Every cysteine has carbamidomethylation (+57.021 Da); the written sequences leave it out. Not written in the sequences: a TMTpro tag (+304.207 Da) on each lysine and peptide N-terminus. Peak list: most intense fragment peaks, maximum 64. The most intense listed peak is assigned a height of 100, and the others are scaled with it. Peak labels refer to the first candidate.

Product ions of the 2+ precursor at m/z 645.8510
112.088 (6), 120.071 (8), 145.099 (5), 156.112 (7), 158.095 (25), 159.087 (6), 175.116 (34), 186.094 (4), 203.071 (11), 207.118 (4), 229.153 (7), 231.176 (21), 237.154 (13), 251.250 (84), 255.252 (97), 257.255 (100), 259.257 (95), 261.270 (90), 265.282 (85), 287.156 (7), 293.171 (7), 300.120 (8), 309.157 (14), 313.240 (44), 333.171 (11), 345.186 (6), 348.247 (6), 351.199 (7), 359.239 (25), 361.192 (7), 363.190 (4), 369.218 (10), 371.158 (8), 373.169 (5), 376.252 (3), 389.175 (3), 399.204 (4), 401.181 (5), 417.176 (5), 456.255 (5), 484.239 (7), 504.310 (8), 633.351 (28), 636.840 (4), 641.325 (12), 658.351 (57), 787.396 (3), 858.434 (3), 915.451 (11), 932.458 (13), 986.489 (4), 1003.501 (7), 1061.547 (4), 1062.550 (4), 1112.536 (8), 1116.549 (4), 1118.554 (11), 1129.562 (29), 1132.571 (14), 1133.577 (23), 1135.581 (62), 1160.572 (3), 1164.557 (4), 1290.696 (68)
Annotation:
175.116: y1
359.239: y3
658.351: y6
787.396: y7
858.434: y8
915.451: y9
376.252: b1
504.310: b3
633.351: b4
932.458: b7
1003.501: b8
158.095: y1-NH3
456.255: y4-H2O
641.325: y6-NH3
636.840: p-H2O++
1290.696: p
112.088: imm. R-NH3
ID: AGAEPSDAIR (confidence 99%)
PTMs: only the fixed ones
Molecular formula: C48[13C]7H92N14[15N]2O19
Calculated mass: 1289.6900 Da
Precursor mass error: -2.0 ppm
Explained intensity: 24%
Bonds covered: 7 of 9
Residues whose order the peaks leave open: P5-D7

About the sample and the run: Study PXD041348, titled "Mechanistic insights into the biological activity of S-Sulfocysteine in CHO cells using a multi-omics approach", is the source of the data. The biological material was derived from Cricetulus griseus. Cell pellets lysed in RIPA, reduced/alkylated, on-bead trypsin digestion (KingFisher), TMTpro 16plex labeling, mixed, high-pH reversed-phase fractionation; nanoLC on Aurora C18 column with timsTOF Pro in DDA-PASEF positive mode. Sample details: run type: fraction series; strain: CHO-K1 GS; material: cells; extract: tryptic peptides, high pH reversed-phase fraction; fraction: fraction 1. The protease used was trypsin. Tandem mass spectra were obtained on timsTOF Pro.